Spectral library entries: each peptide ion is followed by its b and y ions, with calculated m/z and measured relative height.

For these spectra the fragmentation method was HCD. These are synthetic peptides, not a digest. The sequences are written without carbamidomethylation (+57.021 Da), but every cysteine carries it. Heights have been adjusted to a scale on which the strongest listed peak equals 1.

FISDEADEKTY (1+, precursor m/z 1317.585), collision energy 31
261.1598: 0.410 = b2+
283.1288: 0.140 = y2+
348.1918: 0.160 = b3+
411.2238: 0.700 = y3+
463.2187: 0.340 = b4+
540.2664: 0.440 = y4+
592.2613: 0.380 = b5+
655.2933: 0.350 = y5+
663.2985: 0.250 = b6+
726.3304: 0.290 = y6+
778.3254: 0.580 = b7+
855.3730: 0.270 = y7+
907.3680: 0.420 = b8+
1035.4629: 0.300 = b9+
1057.4320: 0.230 = y9+
1136.5106: 1.000 = b10+

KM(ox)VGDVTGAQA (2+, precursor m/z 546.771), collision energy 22
218.1135: 0.550 = y2+
276.1376: 0.070 = b2+
289.1506: 0.060 = y3+
346.1721: 0.120 = y4+
374.1889: 0.030 = b7++
375.2061: 0.130 = b3+
402.6996: 0.180 = b8++
432.2275: 0.020 = b4+
438.2182: 0.790 = b9++
447.2198: 0.260 = y5+
502.2475: 0.950 = b10++
546.2882: 0.090 = y6+
646.3229: 0.330 = b6+
718.3366: 0.050 = y8+
747.3705: 0.490 = b7+
804.3920: 0.530 = b8+
817.4050: 0.050 = y9+
875.4291: 1.000 = b9+
1003.4877: 0.030 = b10+

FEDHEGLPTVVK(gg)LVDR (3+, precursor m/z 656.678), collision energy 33
175.1190: 0.290 = y1+
277.1183: 0.030 = b2+
290.1459: 0.190 = y2+
372.7218: 0.140 = y5++
389.2143: 0.300 = y3+
422.2560: 0.270 = y6++
463.2061: 0.080 = b8++
471.7902: 0.050 = y7++
502.2984: 0.720 = y4+
513.7300: 0.060 = b9++
529.2042: 0.090 = b4+
563.2642: 0.020 = b10++
570.8404: 0.100 = y9++
658.2467: 0.120 = b5+
715.2682: 0.220 = b6+
744.4363: 1.000 = y5+
828.3522: 0.960 = b7+
843.5047: 0.820 = y6+
942.5731: 0.270 = y7+
1026.4528: 0.250 = b9+
1043.6207: 0.150 = y8+
1125.5211: 0.170 = b10+
1140.6736: 0.080 = y9+
1224.5895: 0.090 = b11+

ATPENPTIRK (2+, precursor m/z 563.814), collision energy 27
173.0921: 0.050 = b2+
364.7243: 0.010 = y6++
477.7720: 1.000 = y8++
528.2958: 0.040 = y9++
614.3984: 0.080 = y5+
728.4413: 0.070 = y6+
857.4839: 0.020 = y7+
954.5367: 0.160 = y8+

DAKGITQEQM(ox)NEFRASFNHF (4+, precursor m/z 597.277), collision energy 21
166.0863: 0.130 = y1+
187.0713: 0.070 = b2+
293.6634: 0.080 = b6++
303.1452: 0.020 = y2+
315.1663: 0.050 = b3+
357.6927: 0.140 = b7++
372.1878: 0.030 = b4+
417.1881: 0.020 = y3+
422.2140: 0.300 = b8++
439.7170: 0.040 = y7++
472.5435: 0.070 = y11+++
485.2718: 0.560 = b5+
486.2433: 0.160 = b9++
513.2512: 0.200 = y8++
515.2297: 0.270 = y12+++
558.2440: 0.180 = y13+++
559.7610: 0.130 = b10++
577.7725: 0.170 = y9++
586.3195: 0.330 = b6+
600.9301: 0.170 = y14+++
634.6127: 0.280 = y15+++
634.7940: 0.560 = y10++
681.3037: 0.040 = b12++
691.3145: 0.030 = y17+++
708.3117: 1.000 = y11++
714.3781: 0.430 = b7+
722.3256: 0.040 = y6+
734.0129: 0.130 = y18+++
754.8380: 0.030 = b13++
772.3410: 0.820 = y12++
836.8622: 0.750 = y13++
843.4207: 0.130 = b8+
900.8915: 0.060 = y14++
971.4792: 0.020 = b9+